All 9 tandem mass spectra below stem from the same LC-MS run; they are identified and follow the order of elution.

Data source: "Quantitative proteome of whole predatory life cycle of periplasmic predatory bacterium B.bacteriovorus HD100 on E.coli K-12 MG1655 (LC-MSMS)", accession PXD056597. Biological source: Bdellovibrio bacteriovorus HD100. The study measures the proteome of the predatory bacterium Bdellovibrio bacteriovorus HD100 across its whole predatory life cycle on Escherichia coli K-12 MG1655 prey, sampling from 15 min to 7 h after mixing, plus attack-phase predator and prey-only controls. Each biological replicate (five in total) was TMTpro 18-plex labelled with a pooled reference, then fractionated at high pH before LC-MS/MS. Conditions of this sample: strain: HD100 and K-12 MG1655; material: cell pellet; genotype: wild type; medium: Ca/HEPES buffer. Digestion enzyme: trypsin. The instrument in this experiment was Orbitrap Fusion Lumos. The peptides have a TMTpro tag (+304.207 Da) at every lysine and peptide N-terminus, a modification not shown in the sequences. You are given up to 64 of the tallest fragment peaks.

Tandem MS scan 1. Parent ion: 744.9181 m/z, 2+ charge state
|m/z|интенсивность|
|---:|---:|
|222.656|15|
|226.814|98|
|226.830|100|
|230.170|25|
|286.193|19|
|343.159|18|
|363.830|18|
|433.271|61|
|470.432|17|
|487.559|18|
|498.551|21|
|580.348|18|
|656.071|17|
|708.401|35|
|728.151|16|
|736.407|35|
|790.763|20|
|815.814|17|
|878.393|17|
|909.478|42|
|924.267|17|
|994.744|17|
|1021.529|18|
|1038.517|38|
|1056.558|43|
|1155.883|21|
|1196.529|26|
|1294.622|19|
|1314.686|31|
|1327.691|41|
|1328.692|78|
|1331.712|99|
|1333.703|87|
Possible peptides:
1. QFQSNEK - fairly high, 95%
PTMs: only the fixed ones | From protein: DUF4423 domain-containing protein (Bd1901, Q6MLV3) | Order not shown by the fragments: S4-N5
Peak identities: y6 1056.56 | b1 433.27 | b2 580.35 | b3 708.40 | b5 909.48 | b6 1038.52 | prec-NH3²⁺ 736.41

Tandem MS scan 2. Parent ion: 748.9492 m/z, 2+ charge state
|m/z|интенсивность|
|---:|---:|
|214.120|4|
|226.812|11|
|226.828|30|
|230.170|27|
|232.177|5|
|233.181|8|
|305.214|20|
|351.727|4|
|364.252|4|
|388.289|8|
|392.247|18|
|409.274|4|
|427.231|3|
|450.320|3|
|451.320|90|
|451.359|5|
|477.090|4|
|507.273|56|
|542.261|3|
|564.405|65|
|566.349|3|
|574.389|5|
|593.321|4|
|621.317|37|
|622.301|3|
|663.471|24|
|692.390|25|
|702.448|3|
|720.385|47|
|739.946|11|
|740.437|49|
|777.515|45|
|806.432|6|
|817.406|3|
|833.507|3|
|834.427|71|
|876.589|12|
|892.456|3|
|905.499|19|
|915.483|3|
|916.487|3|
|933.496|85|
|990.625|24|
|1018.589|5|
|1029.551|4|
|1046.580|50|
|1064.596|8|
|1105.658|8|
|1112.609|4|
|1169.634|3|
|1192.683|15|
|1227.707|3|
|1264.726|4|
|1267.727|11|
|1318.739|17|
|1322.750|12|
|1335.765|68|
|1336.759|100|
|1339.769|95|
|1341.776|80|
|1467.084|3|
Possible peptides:
1. SDNVNVLK - high, 99%
PTMs: only the fixed ones | From protein: Aerobactin siderophore biosynthesis protein iucB (iucB, Q6MMQ1) | Order not shown by the fragments: none
Peak identities: y1 451.32 | y2 564.41 | y3 663.47 | y4 777.52 | y5 876.59 | y6 990.63 | y7 1105.66 | b1 392.25 | b2 507.27 | b3 621.32 | b4 720.39 | b5 834.43 | b6 933.50 | b7 1046.58 | b5-NH3 817.41 | b6-H2O 915.48 | b7-NH3 1029.55 | a1 364.25 | a3 593.32 | a4 692.39 | a5 806.43 | a6 905.50 | a7 1018.59 | prec-H2O²⁺ 739.95 | prec-NH3²⁺ 740.44 | int. NV 214.12 | int. NVNV 427.23 | whole tag 305.21 | b6-H2O 13C 916.49

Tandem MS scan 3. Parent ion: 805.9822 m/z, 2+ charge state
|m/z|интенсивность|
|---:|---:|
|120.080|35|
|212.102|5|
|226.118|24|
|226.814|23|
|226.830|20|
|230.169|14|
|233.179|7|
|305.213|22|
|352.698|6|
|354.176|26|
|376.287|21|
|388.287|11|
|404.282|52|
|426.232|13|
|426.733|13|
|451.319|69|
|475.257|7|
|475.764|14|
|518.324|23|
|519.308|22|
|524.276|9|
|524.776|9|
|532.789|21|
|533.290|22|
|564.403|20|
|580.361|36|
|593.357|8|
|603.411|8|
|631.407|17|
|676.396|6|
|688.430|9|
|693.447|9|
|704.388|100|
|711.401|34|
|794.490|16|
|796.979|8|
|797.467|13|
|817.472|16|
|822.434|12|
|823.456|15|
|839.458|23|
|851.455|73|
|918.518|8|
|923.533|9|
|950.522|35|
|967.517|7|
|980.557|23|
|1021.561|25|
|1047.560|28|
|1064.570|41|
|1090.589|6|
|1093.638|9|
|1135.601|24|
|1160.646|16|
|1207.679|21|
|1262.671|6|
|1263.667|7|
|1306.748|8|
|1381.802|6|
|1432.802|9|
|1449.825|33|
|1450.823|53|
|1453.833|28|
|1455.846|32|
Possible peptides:
1. VNLGETEIK - high, 99%
PTMs: only the fixed ones | From protein: Flagellar motor switch protein FliM (fliM, Q6MI46) | Order not shown by the fragments: none
Peak identities: y1 451.32 | y2 564.40 | y3 693.45 | y4 794.49 | y5 923.53 | y6 980.56 | y7 1093.64 | y8 1207.68 | b1 404.28 | b2 518.32 | b3 631.41 | b4 688.43 | b5 817.47 | b6 918.52 | b7 1047.56 | b8 1160.65 | a1 376.29 | a3 603.41 | prec-H2O²⁺ 796.98 | prec-NH3²⁺ 797.47 | whole tag 305.21
Looks chimeric with: VDGQFVANPTPQQM[Oxidation]EK, 3+, precursor 805.09. Ions: b2 519.31 | y2 580.36 | b4 704.39 | b5 851.46 | b6 950.52 | b7 1021.56 | b8 1135.60

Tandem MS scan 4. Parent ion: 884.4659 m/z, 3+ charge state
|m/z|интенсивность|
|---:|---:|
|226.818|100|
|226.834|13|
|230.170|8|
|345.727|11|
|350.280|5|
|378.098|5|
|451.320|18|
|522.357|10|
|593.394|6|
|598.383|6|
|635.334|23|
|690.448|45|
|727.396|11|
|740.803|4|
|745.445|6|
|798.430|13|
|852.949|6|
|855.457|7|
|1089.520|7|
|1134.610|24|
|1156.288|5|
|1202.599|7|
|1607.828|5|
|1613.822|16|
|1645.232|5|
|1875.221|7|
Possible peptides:
1. YSTAAGM[Oxidation]SIGIDDM[Oxidation]VIPAAK - fairly high, 90%
PTMs: oxidation on M7 and oxidation on M14 | From protein: DNA-directed RNA polymerase subunit beta' (rpoC, Q6MJ10) | Order not shown by the fragments: Y1-A4, M7-S8, G10-I16
Peak identities: y1 451.32 | y2 522.36 | y3 593.39 | y4 690.45 | y4²⁺ 345.73 | b4 727.40 | b5 798.43 | b6 855.46 | b8 1089.52 | b9 1202.60 | int. DDM[Oxidation] 378.10

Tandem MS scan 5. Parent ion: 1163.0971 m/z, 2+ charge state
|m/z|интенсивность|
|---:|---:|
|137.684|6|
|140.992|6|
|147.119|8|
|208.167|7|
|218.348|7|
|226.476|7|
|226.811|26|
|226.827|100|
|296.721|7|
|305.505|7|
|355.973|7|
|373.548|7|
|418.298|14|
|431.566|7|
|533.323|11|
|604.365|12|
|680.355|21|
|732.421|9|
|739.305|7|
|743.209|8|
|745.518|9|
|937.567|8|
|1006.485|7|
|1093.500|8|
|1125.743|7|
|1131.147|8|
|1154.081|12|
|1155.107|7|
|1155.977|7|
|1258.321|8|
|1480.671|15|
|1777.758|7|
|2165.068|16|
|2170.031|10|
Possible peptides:
1. IDAQISNSVSPNDFQMVR - fairly high, 90%
PTMs: only the fixed ones | From protein: Uncharacterized protein (Bd2680, Q6MJT8) | Order not shown by the fragments: S6-V9, P11-D13, F14-R18
Peak identities: y5 680.36 | y8 1006.49 | y9 1093.50 | y13 1480.67 | b1 418.30 | b2 533.32 | b3 604.37 | b4 732.42 | prec-H2O²⁺ 1154.08

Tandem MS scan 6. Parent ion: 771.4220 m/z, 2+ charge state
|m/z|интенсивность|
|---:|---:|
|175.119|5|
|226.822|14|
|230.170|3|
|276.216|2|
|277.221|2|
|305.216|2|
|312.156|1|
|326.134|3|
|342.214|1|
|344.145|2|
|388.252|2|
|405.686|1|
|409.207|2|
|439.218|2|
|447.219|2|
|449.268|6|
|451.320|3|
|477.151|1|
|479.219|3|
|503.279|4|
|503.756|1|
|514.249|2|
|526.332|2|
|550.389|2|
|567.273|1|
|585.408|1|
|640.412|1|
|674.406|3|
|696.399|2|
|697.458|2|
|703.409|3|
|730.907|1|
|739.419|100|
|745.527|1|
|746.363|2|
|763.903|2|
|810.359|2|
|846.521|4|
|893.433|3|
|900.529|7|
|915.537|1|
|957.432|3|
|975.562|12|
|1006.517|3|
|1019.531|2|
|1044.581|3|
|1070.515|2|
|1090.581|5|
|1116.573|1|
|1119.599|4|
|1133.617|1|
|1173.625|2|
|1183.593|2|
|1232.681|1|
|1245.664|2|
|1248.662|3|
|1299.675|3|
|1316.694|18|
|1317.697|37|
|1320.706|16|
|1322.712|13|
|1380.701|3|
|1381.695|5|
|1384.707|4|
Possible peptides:
1. M[Oxidation]DENFLLIAR - fairly high, 90%
PTMs: oxidation on M1 | From protein: Methylisocitrate lyase (Bd2502, Q6MKA5) | Order not shown by the fragments: I8-A9
Peak identities: y1 175.12 | y5 585.41 | y7 846.52 | y8 975.56 | y9 1090.58 | b2 567.27 | b4 810.36 | b5 957.43 | b6 1070.52 | b7 1183.59 | y3-NH3 342.21 | b2-CH4SO 503.28 | b4-CH4SO 746.36 | b5-CH4SO 893.43 | b6-CH4SO 1006.52 | b7-CH4SO 1119.60 | b8-CH4SO 1232.68 | prec-CH4SO²⁺ 739.42 | whole tag 305.22

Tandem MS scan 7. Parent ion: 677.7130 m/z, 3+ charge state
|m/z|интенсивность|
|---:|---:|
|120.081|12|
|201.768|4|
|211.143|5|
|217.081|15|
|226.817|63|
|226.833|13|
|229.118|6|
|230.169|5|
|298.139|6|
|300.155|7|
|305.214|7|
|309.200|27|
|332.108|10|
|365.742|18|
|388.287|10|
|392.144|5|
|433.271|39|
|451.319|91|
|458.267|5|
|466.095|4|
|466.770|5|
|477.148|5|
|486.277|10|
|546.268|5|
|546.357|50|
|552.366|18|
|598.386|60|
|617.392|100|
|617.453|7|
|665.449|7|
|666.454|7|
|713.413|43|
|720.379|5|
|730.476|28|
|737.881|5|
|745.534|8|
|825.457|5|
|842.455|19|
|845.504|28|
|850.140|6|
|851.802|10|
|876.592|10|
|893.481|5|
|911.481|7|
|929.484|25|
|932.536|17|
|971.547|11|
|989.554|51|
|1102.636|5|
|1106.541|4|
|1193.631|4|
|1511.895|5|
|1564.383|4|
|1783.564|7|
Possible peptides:
1. QIALDSGLSEDFK - high, 99%
PTMs: only the fixed ones | From protein: YdhG-like domain-containing protein (ydeI, Q6MNN3) | Order not shown by the fragments: none
Peak identities: y1 451.32 | y2 598.39 | y3 713.41 | y4 842.46 | y5 929.48 | b1 433.27 | b2 546.36 | b3 617.39 | b4 730.48 | b5 845.50 | b6 932.54 | b7 989.55 | b8 1102.64 | y5-H2O 911.48 | b7-H2O 971.55 | int. SE 217.08 | int. LD 229.12 | int. ALD 300.16 | int. SED 332.11 | int. EDF 392.14 | imm(F) 120.08 | whole tag 305.21

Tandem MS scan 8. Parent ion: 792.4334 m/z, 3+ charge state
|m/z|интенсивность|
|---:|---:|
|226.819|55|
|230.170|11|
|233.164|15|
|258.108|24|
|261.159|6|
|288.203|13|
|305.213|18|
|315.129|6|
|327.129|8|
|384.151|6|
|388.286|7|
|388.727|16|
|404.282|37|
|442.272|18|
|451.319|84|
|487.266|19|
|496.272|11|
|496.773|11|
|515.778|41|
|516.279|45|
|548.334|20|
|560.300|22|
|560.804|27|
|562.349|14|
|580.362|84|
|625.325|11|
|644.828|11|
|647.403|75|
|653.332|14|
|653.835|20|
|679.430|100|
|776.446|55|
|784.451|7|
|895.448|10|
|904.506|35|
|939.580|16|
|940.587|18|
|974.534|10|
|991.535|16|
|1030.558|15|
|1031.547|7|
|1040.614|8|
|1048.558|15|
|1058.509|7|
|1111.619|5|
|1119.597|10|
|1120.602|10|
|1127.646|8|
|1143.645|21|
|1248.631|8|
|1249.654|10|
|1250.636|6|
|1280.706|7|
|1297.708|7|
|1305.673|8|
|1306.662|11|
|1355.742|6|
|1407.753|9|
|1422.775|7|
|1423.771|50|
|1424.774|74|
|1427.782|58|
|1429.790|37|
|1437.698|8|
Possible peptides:
1. VSGVEQSGAEGMFIVEK - high, 99%
PTMs: only the fixed ones | From protein: DUF4097 domain-containing protein (Bd2093, Q6MLC0) | Order not shown by the fragments: S2-G3, G11-M12, F13-I14
Peak identities: y1 451.32 | y2 580.36 | y3 679.43 | y5 939.58 | y7 1127.65 | b1 404.28 | b3 548.33 | b4 647.40 | b5 776.45 | b6 904.51 | b7 991.54 | b8 1048.56 | b9 1119.60 | b10 1248.63 | y2-H2O 562.35 | int. FI-CO 233.16 | int. EQ 258.11 | int. FI 261.16 | int. GAEG 315.13 | whole tag 305.21 | y5 13C 940.59 | b9 13C 1120.60

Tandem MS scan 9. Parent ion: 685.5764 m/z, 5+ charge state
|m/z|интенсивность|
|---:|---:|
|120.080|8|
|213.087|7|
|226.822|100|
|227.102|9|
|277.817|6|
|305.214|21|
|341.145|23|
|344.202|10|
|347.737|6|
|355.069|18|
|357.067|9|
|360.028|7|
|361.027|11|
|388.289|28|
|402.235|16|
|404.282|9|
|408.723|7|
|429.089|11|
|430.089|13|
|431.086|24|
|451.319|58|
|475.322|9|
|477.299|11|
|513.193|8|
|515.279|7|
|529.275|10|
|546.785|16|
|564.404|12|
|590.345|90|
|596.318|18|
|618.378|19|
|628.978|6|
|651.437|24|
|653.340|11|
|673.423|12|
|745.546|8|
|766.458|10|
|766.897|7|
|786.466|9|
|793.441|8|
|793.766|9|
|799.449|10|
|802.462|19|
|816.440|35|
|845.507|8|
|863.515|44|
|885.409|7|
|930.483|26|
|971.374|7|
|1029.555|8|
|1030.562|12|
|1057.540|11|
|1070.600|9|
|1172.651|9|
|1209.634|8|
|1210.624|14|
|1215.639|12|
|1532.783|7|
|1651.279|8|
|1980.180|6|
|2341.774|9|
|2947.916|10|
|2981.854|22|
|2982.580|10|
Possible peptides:
1. VADPENVPDGQDFKVNLNPDSLK - high, 99%
PTMs: only the fixed ones | From protein: Glutamine--tRNA ligase (glnS, Q6MN89) | Order not shown by the fragments: P4-E5, P8-N18
Peak identities: y1 451.32 | y2 564.40 | y3 651.44 | y4 766.46 | y5 863.52 | b1 404.28 | b2 475.32 | b3 590.35 | b5 816.44 | b6 930.48 | b7 1029.56 | y5-H2O 845.51 | b17-NH3²⁺ 1215.64 | int. PEN 341.15 | int. PDGQD 513.19 | imm(F) 120.08 | whole tag 305.21